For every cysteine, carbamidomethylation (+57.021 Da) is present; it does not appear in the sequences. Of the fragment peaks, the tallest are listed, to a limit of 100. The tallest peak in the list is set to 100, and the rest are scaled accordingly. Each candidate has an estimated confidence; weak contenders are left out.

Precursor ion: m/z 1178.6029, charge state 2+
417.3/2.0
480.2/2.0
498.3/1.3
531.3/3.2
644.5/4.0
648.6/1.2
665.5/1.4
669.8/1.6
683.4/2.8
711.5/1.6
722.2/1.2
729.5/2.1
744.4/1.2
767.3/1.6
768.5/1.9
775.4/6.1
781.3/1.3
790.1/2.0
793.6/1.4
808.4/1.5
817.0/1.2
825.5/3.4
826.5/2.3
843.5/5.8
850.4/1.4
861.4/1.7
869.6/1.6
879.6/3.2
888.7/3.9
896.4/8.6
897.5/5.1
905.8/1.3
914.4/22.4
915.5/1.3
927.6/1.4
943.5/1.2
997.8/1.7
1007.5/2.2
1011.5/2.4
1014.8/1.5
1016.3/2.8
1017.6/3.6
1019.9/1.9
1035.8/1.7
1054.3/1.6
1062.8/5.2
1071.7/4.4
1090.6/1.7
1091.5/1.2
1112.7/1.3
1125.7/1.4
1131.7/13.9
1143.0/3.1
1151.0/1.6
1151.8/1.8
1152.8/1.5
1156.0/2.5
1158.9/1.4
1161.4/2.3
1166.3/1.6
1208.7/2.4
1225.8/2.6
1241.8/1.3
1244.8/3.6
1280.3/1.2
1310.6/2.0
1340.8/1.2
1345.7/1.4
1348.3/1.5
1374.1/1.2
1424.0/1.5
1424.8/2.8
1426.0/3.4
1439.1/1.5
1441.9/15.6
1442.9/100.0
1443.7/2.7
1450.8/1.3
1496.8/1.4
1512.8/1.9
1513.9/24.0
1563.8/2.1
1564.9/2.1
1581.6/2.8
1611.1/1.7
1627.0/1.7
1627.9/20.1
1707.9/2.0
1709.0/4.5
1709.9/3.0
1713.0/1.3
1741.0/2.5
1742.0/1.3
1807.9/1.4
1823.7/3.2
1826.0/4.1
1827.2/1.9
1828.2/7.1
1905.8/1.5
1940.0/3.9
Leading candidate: VDQGESLNAPTLNEIMLNVYK(+8) (firm)
PTMs: a heavy SILAC label on K21
Formula: C96[13C]6H166N24[15N]2O35S
Error: +1.7 ppm
Protein match: Oligopeptidase F (pepF, A0A0H3KGB8)
Precursor neutral mass: 2355.191 Da
Residues the ladder does not order: V1-D2, G4-S6, V19-K21
Marked peaks:
ion	m/z
y4	531.3
y5	644.5
b7	729.5
y6	775.4
b8-H2O	825.5
b8	843.5
y7	888.7
b9-H2O	896.4
b9	914.4
b9 iso1	915.5
y18++	1007.5
b10	1011.5
y8	1017.6
y19++	1071.7
y9	1131.7
b12-NH3	1208.7
b12	1225.8
y10	1244.8
y12-H2O	1424.8
y12	1442.9
y12 iso1	1443.7
y13	1513.9
b15-H2O	1563.8
y14	1627.9
y15	1741.0
y15 iso1	1742.0
b17	1826.0
b18	1940.0

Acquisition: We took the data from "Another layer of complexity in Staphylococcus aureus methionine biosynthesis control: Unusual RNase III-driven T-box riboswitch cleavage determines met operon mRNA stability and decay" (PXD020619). The material is from Staphylococcus aureus subsp. aureus str. Newman. Cleaved with trypsin. The spectra were recorded with CID fragmentation. Expect fragment mass errors of up to 0.5 m/z.